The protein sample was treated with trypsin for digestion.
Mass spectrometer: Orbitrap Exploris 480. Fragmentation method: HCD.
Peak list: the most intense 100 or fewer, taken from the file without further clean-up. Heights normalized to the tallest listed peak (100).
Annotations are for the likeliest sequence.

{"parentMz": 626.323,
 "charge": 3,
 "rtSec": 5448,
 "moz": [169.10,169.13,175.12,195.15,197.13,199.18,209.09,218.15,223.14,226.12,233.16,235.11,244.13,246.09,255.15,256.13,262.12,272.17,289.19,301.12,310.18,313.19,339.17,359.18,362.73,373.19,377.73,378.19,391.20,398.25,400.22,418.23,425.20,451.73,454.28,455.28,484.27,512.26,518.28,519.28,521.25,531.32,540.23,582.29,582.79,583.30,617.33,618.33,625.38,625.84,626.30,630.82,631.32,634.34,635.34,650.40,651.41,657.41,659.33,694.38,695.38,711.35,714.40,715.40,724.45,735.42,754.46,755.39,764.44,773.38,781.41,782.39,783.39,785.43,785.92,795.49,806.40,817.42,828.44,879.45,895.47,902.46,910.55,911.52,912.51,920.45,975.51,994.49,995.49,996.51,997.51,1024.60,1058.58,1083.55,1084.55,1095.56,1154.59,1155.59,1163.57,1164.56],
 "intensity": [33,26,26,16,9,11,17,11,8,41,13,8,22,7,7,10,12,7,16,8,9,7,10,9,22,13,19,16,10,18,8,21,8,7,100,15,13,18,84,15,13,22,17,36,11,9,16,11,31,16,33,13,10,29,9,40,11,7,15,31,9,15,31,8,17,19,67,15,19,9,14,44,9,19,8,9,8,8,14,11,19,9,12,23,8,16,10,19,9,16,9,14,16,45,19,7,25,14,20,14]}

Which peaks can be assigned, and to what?
175.12 = y1 +R, 518.28 = y4 +PVM[Oxidation], 714.40 = y6 +PV, 828.44 = y7 +N, 975.51 = y8 +F, 817.42 = y14++, 244.13 = b2 +DK, 391.20 = b3 +F, 755.39 = b7, 378.19 = b7++, 902.46 = b8 +F, 451.73 = b8++, 1163.57 = b10 +FN, 582.29 = b10++, 630.82 = b11++ +P, 454.28 = y4-CH4SO, 650.40 = y6-CH4SO, 764.44 = y7-CH4SO, 911.52 = y8-CH4SO, 1058.58 = y9-CH4SO, 785.43 = y14-CH4SO++, 226.12 = b2-H2O, 373.19 = b3-H2O, 262.12 = internal-FGG, 455.28 = y4-CH4SO isotope, 519.28 = y4 isotope, 582.79 = b10++ isotope, 583.30 = b10++ 2nd isotope, 631.32 = b11++ isotope, 651.41 = y6-CH4SO isotope, 785.92 = y14-CH4SO++ isotope

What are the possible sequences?
DKFGGLHFFNPVPVM[Oxidation]R (prob. 99%)
Probably co-isolated: RAALAAAVAATGVPALVQAR, charge 3, m/z 626.37; its peaks: 625.38 = b7, 657.41 = y6, 724.45 = b8, 754.46 = y7, 795.49 = b9, 910.55 = y9, 1024.60 = b12